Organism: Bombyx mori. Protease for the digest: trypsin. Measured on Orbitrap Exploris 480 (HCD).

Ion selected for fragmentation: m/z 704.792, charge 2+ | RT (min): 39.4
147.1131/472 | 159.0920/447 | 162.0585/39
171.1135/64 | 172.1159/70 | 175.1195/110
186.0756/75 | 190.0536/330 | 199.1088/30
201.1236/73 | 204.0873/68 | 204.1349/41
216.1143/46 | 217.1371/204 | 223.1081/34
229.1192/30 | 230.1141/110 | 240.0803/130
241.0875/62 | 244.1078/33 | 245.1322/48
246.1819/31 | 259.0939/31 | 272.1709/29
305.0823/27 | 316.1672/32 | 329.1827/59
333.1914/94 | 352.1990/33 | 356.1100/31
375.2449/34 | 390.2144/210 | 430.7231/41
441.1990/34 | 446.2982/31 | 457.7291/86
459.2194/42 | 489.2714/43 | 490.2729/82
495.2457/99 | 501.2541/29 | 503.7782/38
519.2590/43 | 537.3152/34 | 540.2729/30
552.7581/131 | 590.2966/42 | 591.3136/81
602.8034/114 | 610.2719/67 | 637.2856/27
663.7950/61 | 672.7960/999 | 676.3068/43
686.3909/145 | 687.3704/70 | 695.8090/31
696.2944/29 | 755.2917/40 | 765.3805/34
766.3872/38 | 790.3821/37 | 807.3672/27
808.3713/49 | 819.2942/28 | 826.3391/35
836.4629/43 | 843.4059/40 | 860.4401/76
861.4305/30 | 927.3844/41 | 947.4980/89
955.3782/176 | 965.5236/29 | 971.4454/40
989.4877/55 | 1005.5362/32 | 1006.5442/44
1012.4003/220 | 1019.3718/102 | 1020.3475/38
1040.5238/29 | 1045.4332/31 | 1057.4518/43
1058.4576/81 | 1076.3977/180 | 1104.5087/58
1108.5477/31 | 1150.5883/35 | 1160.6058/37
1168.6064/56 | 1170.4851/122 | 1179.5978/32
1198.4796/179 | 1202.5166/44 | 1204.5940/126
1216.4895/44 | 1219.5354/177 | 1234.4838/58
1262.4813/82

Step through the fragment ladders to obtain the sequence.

Since the precursor at m/z 704.792 has charge 2+, its neutral mass is 1407.569 Da.

Start at 19.018 (water plus a proton) and follow the y series from the C-terminus:
y1 147.1131: +128.0953 = K
y2 333.1914: +186.0783 = W
y3 390.2144: +57.0230 = G
y4 519.2590: +129.0446 = E
y5 590.2966: +71.0376 = A
y7 860.4401: +270.1435 = tentatively N + R, order unknown
y8 989.4877: +129.0476 = E
y9 1104.5087: +115.0210 = D
y10 1219.5354: +115.0267 = D
From: last y ion; to: whole peptide (MH+); difference: 189.04 = M(+15.99) with the terminal +42.01

Beginning at a proton (1.007), read the b ions from the N-terminus:
b1 190.0536: +189.0463 = M(+15.99) with the terminal +42.01
b2 305.0823: +115.0287 = D
b ion 819.2942: +514.2119 = a gap of unknown composition
b ion 1019.3718: +200.0776 = tentatively A + E, order unknown
b ion 1076.3977: +57.0259 = G
b ion 1262.4813: +186.0836 = W
What is left from the last b ion to MH+ less water: 128.08 = K

Result: [+42.0106]-M[+15.9949]DDE[gap 270.1435]AEGWK, incomplete where a mass is shown.

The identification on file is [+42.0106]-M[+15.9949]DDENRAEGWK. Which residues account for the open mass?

270.1435: NR, 270.144 by calculation
The whole peptide comes to 1407.572 Da, against 1407.569 measured.

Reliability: 99%
Peaks accounted for:
| m/z | ion |
|---|---|
| 672.7960 | precursor-CH4SO++ |
| 147.1131 | y1 |
| 159.0920 | imm W |
| 190.0536 | b1 |
| 1012.4003 | b9-CH4SO |
| 390.2144 | y3 |
| 1076.3977 | b9 |
| 1198.4796 | b10-CH4SO |
| 1219.5354 | y10 |
| 955.3782 | b8-CH4SO |
| 552.7581 | y9++ |
| 1019.3718 | b8 |
| 495.2457 | y8++ |
| 333.1914 | y2 |
| 1262.4813 | b10 |
| 860.4401 | y7 |
| 610.2719 | y10++ |
| 1104.5087 | y9 |
| 1234.4838 | a10 |
| 989.4877 | y8 |
| 1202.5166 | y10-NH3 |
| 519.2590 | y4 |
| 590.2966 | y5 |
| 430.7231 | y7++ |
| 843.4059 | y7-NH3 |
| 755.2917 | b6-CH4SO |
| 162.0585 | a1 |
| 826.3391 | b7-CH4SO |
| 316.1672 | y2-NH3 |
| 356.1100 | b3-CH4SO |
| 819.2942 | b6 |
| 305.0823 | b2 |